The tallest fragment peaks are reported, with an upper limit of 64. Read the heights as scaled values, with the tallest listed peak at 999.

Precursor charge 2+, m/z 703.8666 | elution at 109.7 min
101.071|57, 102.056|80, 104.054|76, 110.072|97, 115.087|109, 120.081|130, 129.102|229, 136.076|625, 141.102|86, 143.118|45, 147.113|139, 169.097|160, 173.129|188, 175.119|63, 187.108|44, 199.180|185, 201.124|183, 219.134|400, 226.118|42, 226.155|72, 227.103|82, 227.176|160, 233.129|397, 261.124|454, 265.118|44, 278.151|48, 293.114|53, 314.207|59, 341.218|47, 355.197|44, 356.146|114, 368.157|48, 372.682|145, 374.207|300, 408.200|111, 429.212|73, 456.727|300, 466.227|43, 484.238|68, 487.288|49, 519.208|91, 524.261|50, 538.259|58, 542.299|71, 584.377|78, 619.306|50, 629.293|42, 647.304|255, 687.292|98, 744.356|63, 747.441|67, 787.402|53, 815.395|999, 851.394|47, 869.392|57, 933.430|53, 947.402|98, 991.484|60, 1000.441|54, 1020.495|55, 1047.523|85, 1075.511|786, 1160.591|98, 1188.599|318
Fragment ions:
219.134  y(2)
226.155  b(2)
355.197  b(3)
484.238  b(4)
647.304  b(5)
744.356  b(6)
372.682  b(6)²⁺
815.395  b(7)
408.200  b(7)²⁺
456.727  b(8)²⁺
1075.511  b(9)
538.259  b(9)²⁺
1188.599  b(10)
201.124  y(2)-H2O
314.207  y(3)-H2O
466.227  b(4)-H2O
629.293  b(5)-H2O
619.306  a(5)
787.402  a(7)
1160.591  a(10)
141.102  internal-PA-CO
169.097  internal-PA
199.180  internal-LL-CO
227.103  internal-PE
227.176  internal-LL
233.129  internal-YP-CO
261.124  internal-YP
265.118  internal-EY-CO
293.114  internal-EY
356.146  internal-PEE
374.207  internal-PYL
429.212  internal-YPAP
487.288  internal-PYLL
519.208  internal-PEEY
542.299  internal-PAPYL
102.056  imm(E)
136.076  imm(Y)
Match: KPEEYPAPYLLS
ID confidence: 99%
Formula: C67H99N13O20
Calculated mass: 1405.7129 Da
Mass error: +4.1 ppm
Bonds covered: 9 of 11
Protein's organism: Caenorhabditis elegans
Measured neutral mass: 1405.719 Da
Order taken from the database: K1-P2, L11-S12

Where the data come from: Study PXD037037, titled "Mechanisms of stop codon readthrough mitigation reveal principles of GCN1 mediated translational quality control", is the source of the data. Organisms in this study: Caenorhabditis elegans and Homo sapiens. The digestion used trypsin. Data were collected with HCD fragmentation on Q Exactive HF.